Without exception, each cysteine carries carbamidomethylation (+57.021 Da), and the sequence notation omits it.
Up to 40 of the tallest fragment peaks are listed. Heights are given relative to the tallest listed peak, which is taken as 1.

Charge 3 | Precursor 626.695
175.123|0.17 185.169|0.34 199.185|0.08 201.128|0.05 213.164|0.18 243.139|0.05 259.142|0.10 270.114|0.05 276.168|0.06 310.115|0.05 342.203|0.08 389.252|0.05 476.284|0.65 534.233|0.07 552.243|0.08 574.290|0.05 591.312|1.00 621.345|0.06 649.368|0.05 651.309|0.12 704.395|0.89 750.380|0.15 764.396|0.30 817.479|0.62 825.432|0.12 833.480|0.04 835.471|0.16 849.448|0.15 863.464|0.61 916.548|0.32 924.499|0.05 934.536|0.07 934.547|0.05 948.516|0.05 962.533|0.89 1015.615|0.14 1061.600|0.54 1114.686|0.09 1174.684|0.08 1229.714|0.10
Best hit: LVELGHDVVVLLDSITR (confidence 99%)
Elemental formula: C84H144N22O26 | Calculated monoisotopic mass: 1877.0622 Da | Matched intensity: 79% | Cleavages seen: 11 of 16 | From protein: Transcription termination factor Rho (rho, A0ABY3YY75) | Taxon: Streptomyces rimosus | Residues the ladder does not order: L1-E3, L4-H6, T16-R17
Peaks accounted for: y5 591.312, b9 962.533, y6 704.395, y4 476.284, y7 817.479, b8 863.464, b10 1061.600, y8 916.548, b7 764.396, a8 835.471, y9 1015.615, y11 1229.714, y2-NH3 259.142, y10 1114.686, b11 1174.684, b3 342.203, a9 934.536, y2 276.168, y3 389.252, b6 649.368, y5-NH3 574.290, internal-GHD 310.115

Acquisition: Sample: Streptomyces rimosus subsp. rimosus. Peptides were produced with trypsin as the protease. Acquisition was done on Q Exactive HF. Fragments with a clear isotope pattern were recalculated as singly charged ions.